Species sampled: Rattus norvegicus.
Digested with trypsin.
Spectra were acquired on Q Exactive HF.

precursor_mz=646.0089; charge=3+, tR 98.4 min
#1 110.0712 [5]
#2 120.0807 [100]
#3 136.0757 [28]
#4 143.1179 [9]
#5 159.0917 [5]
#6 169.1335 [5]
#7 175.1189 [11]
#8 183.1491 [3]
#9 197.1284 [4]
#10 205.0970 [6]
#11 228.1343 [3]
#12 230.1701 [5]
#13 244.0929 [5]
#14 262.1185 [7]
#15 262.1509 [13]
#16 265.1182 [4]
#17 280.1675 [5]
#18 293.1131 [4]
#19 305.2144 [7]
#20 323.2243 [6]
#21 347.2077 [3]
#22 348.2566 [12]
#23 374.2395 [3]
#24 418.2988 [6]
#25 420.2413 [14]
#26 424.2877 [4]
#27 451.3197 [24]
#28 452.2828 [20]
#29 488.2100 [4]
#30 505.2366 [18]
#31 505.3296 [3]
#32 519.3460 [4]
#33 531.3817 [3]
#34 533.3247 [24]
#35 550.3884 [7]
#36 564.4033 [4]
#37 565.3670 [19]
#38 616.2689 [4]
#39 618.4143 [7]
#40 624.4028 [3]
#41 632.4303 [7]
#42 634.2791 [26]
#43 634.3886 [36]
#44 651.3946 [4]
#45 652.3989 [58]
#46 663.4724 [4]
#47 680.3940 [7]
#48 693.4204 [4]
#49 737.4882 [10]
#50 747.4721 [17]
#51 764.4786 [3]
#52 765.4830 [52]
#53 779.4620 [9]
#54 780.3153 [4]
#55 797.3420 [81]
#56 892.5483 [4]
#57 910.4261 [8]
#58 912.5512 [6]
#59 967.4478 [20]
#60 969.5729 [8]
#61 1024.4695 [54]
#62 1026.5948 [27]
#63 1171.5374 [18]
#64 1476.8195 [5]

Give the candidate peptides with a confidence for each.
[TMTpro]-FLSLFGGIYENESR
ID confidence: 99%

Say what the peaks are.
y1+ 175.1189; y2+ 262.1509; y4+ 505.2366; y5+ 634.2791; y6+ 797.3420; y7+ 910.4261; y8+ 967.4478; y9+ 1024.4695; y10+ 1171.5374; b1+ 452.2828; b2+ 565.3670; b3+ 652.3989; b4+ 765.4830; b5+ 912.5512; b6+ 969.5729; b7+ 1026.5948; y4-NH3+ 488.2100; y5-H2O+ 616.2689; y6-NH3+ 780.3153; b3-H2O+ 634.3886; b4-H2O+ 747.4721; a1+ 424.2877; a3+ 624.4028; a4+ 737.4882; internal FG 205.0970; internal GGI 228.1343; internal EN 244.0929; internal FGG 262.1185; internal YE-CO 265.1182; internal YE 293.1131; imm F 120.0807; imm Y 136.0757; cleaved tag 305.2144

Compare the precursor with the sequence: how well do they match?
Error -0.7 ppm vs. calculated m/z 646.0094.

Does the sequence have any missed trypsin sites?
The peptide contains none.

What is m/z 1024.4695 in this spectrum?
Assignment for m/z 1024.4695: y9+, i.e. the last 9 residues (GGIYENESR), charge 1+.